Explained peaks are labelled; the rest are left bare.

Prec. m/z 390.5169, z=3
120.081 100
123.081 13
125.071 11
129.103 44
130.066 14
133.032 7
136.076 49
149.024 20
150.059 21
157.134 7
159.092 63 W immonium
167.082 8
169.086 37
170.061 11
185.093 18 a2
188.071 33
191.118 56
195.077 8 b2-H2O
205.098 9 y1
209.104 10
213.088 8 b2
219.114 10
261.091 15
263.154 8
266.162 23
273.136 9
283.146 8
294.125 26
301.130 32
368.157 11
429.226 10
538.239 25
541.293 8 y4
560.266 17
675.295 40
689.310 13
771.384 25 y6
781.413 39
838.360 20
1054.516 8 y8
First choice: DPWTEHAKW (near certain, 99%)
Modified residues: none
Elemental formula: C55H72N14O15
Calculated monoisotopic mass: 1168.5302 Da
Precursor mass error: -1.1 ppm
Intensity explained: 16%
Bonds covered: 5 of 8
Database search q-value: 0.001
Measured neutral mass: 1168.529 Da

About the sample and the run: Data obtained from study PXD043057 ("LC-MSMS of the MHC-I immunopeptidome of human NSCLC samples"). Species sampled: Homo sapiens. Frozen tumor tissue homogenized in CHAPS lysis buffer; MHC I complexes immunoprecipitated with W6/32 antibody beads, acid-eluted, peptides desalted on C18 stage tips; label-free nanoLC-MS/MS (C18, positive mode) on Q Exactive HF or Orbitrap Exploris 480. Sample conditions: material: lung tumor tissue; clinical group: non-small cell lung carcinoma; extract: MHC class I immunoprecipitation (W6/32), eluted peptides. No digest: the peptides were measured without adding a protease.